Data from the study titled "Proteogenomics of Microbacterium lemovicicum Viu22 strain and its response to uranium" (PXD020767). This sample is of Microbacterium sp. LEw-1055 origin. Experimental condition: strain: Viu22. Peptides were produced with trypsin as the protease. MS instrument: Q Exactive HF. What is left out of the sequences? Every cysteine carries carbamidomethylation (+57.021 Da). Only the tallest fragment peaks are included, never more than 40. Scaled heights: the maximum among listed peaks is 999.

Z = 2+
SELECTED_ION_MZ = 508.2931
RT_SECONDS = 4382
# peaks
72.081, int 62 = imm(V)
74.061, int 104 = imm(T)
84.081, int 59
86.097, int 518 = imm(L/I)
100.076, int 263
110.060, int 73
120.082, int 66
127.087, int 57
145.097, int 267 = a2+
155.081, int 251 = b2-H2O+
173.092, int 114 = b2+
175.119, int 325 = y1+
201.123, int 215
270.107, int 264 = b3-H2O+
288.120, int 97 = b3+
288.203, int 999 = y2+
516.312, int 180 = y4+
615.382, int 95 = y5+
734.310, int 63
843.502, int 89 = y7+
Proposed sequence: ATDLVIDLR
Probability correct: 95%
Lower-ranked matches: ATDLVLDLR - 5%
These differ only by I and L, which have the same mass.
Modified residues: none | Bond coverage: 6 of 8 | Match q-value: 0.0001